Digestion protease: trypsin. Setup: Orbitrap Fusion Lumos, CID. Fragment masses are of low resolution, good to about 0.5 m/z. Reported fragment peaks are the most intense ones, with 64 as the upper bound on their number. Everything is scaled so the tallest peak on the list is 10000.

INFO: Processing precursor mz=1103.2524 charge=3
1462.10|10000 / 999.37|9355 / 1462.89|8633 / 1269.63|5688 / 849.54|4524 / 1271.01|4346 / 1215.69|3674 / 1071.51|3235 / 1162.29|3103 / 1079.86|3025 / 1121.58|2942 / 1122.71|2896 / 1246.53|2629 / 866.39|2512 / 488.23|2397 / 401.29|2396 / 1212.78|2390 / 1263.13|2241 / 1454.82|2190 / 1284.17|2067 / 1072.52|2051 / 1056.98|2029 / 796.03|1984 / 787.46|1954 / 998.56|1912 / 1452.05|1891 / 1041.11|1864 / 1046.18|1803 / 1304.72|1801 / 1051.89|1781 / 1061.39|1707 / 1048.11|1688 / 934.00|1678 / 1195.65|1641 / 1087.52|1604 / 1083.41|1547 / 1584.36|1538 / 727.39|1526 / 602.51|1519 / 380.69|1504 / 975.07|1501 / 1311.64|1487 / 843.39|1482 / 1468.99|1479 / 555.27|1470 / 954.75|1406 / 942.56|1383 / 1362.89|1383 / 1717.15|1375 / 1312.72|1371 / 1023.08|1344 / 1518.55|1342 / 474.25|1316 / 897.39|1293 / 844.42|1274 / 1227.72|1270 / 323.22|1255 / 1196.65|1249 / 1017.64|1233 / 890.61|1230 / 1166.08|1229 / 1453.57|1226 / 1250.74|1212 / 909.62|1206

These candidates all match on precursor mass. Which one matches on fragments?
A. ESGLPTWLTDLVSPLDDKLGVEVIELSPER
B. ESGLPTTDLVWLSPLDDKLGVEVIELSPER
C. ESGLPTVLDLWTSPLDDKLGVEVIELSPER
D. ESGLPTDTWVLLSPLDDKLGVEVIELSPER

The answer is A.

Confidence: very strong, 99%
Identified fragments:
  1269.63 y_23^2+
  849.54 y_15^2+
  1071.51 y_9
  1162.29 y_21^2+
  866.39 b_8-H2O
  488.23 y_4
  401.29 y_3
  1212.78 y_22^2+
  1072.52 y_9 isotope
  998.56 y_18^2+
  1041.11 b_19^2+
  1048.11 y_19^2+
  1195.65 b_11-H2O
  843.39 y_7
  1468.99 y_13
  942.56 y_8
  1227.72 y_11
  1196.65 b_11-H2O isotope